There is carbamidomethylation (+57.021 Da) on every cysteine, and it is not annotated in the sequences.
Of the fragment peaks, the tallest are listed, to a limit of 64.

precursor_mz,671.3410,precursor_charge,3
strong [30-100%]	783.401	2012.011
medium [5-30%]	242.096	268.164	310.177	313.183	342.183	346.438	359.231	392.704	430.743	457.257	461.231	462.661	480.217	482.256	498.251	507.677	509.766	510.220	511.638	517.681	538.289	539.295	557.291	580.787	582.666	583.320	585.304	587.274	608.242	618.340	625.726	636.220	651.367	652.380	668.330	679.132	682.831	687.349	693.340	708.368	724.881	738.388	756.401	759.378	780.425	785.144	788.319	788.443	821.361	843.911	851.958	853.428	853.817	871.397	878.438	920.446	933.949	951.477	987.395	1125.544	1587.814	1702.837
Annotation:
310.177 → y2
498.251 → b9^2+
538.289 → y4
557.291 → y15^3+
585.304 → b5
651.367 → y5
783.401 → b7
788.443 → y6
1587.814 → b15
1702.837 → b16
2012.011 → precursor
Potential peptides:
1) ADRIEPTPDGTAHILDYK (prob. 90%)
Modified residues: none
Formula: C88H138N24O30
Precursor error: +0.1 ppm
Explained intensity: 37%
Backbone bonds with an ion: 9 of 17
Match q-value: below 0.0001
Source protein: ATP-dependent nuclease subunit B AddB (addB, A0A0H3CC48)
Taxon: Caulobacter vibrioides
Neutral mass: 2011.001 Da
Residues the ladder does not order: A1-R3, I4-E5, P6-T7, P8-D9, G10-A12, Y17-K18

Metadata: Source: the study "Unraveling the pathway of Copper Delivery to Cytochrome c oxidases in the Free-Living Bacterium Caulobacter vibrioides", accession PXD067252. This one is from Caulobacter vibrioides NA1000. Experimental condition: strain: NA1000; material: whole cells. Enzymatic digestion was performed using trypsin. Recorded on timsTOF Pro.